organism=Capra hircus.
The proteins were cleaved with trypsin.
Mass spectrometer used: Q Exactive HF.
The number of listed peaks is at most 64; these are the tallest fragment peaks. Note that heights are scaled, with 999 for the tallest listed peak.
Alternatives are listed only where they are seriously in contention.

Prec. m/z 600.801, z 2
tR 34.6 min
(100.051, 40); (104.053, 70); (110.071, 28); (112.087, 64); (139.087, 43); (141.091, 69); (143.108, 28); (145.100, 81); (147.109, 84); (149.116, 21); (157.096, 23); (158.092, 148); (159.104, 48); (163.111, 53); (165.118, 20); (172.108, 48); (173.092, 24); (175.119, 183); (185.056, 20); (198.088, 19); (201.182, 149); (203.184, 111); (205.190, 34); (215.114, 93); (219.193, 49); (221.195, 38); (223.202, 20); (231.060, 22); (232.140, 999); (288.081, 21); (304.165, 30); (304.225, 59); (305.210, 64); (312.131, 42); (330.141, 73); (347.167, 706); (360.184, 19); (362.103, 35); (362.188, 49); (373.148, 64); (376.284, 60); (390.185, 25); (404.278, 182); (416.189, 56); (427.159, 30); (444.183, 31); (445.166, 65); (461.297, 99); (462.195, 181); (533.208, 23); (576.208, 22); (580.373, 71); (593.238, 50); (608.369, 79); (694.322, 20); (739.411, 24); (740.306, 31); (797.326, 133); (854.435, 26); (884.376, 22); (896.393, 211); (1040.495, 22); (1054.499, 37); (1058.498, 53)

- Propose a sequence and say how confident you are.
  {"(+304.21)-VGFMN(+0.98)DGR": 0.99}

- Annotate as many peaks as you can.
  104.053 [M immonium] | 112.087 [R-NH3 immonium] | 158.092 [y1-NH3] | 175.119 [y1] | 215.114 [y2-NH3] | 231.060 [N(+0.98)D internal] | 232.140 [y2] | 288.081 [N(+0.98)DG internal] | 330.141 [y3-NH3] | 347.167 [y3] | 362.103 [MN(+0.98)D internal] | 376.284 [a1] | 404.278 [b1] | 444.183 [y4-H2O] | 445.166 [y4-NH3] | 461.297 [b2] | 462.195 [y4] | 576.208 [y5-NH3] | 580.373 [a3] | 593.238 [y5] | 608.369 [b3] | 739.411 [b4] | 740.306 [y6] | 797.326 [y7] | 854.435 [b5]

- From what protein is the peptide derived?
  aldehyde oxidase (A0A8C2NJ88), residues 858 to 865 (shared; other genes: 1).

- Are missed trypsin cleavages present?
  No site was missed.

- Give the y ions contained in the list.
  y1, y2, y3, y4, y5, y6 and y7.

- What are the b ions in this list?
  b1, b2, b3, b4 and b5.